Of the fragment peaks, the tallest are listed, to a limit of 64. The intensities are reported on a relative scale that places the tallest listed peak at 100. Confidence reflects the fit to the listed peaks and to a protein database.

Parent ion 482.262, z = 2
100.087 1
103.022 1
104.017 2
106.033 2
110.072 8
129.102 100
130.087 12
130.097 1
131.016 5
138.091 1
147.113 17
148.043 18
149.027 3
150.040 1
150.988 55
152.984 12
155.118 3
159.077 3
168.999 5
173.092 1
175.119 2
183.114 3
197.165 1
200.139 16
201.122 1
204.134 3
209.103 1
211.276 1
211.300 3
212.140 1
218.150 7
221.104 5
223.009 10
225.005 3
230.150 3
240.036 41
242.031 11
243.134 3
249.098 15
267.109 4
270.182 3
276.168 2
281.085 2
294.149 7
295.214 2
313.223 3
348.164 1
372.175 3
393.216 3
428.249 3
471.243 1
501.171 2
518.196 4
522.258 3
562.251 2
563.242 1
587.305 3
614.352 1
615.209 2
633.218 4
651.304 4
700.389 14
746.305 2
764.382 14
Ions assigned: 147.113 [y1 +K] | 294.149 [y2 +M(+15.99)] | 393.216 [y3 +V] | 522.258 [y4 +E] | 651.304 [y5 +E] | 764.382 [y6 +L] | 200.139 [b2 +AK] | 313.223 [b3 +L] | 129.102 [y1-18] | 130.087 [y1-17] | 230.150 [y2-64] | 587.305 [y5-64] | 700.389 [y6-64] | 183.114 [b2-17] | 295.214 [b3-18]
Hits:
- AKLEEVM(+15.99)K (firm, 99%)
PTMs: oxidation on M7 | Molecular formula: C41H74N10O14S | Theoretical neutral mass: 962.5107 Da | Explained intensity: 43% | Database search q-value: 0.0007 | Organism: Bacillus subtilis | Precursor neutral mass: 962.509 Da | Stretches of unproven order: A1-K2

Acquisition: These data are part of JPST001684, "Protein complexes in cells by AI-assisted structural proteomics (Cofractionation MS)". The sample comes from Bacillus subtilis subsp. subtilis str. 168. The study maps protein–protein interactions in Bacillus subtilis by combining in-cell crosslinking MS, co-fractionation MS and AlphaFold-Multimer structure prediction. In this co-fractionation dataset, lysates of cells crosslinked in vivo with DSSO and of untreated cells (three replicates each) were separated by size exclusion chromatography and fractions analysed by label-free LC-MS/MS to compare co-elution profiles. Recorded for this sample: strain: 168. The proteins underwent trypsin digestion. Acquired on Q Exactive.